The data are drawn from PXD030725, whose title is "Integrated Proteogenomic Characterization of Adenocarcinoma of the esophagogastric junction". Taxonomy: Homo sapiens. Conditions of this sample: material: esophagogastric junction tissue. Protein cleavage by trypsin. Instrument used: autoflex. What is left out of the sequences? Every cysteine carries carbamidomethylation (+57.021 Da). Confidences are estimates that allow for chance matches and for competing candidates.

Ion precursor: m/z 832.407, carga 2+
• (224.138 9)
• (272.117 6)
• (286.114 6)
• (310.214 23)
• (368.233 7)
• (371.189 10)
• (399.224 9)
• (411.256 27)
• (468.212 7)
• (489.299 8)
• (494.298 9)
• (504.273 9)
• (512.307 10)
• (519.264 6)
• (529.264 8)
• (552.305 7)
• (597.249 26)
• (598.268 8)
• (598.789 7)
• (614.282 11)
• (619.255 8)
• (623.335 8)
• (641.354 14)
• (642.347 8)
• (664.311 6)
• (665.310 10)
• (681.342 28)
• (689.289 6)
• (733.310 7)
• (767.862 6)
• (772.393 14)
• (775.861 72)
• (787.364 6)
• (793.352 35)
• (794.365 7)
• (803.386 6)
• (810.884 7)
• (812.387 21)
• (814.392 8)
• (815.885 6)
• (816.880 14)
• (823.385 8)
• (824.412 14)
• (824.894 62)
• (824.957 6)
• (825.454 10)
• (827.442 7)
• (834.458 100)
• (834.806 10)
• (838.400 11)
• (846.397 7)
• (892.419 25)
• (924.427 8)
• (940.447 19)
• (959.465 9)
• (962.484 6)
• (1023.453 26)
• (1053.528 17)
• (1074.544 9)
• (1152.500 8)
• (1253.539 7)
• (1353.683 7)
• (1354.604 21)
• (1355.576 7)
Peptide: LPVTTEMVECSLER 0.99
Modified residues: only the fixed ones
Chemical formula: C69H118N18O25S2
Protein: Polyunsaturated fatty acid 5-lipoxygenase (ALOX5, P09917)
Location: 256-269
Fragment ions: 775.861 = y13²⁺, 793.352 = y6, 411.256 = b4, 1023.453 = y8, 892.419 = y7, 310.214 = b3, 1354.604 = y11, 641.354 = b6, 772.393 = b7, 512.307 = b5, 399.224 = int. PVTT, 504.273 = y4, 494.298 = b5-H2O, 823.385 = p-H2O²⁺, 1152.500 = y9, 623.335 = b6-H2O, 1253.539 = y10, 664.311 = y5